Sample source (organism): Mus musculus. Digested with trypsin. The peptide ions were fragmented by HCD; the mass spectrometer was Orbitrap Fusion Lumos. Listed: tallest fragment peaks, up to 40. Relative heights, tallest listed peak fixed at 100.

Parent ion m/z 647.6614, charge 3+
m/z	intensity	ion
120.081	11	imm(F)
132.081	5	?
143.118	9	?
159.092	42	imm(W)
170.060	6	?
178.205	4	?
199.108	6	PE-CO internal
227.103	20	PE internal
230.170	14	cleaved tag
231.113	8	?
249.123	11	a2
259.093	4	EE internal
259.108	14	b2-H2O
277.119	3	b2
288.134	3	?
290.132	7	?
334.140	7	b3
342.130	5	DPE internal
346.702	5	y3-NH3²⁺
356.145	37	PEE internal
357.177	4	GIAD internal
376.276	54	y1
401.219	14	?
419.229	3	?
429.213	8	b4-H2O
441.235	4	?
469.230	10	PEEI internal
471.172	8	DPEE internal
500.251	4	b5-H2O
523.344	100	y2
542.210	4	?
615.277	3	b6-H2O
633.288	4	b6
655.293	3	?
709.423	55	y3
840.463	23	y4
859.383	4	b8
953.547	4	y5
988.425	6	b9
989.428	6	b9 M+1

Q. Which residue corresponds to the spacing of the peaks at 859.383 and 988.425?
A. With a residue mass of 129.043, glutamate (E) matches the gap of 129.042.

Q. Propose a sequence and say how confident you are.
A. {"EFGIADPEEIMWFK(tmt)": "99%"}

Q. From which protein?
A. Peroxisomal acyl-coenzyme A oxidase 1 (Acox1, Q9R0H0), residues 76 to 89; number of other genes with the same peptide: 1.

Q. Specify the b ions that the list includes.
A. b2, b3, b6, b8 and b9.

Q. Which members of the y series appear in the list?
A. y1, y2, y3, y4 and y5.

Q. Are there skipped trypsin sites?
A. There are none.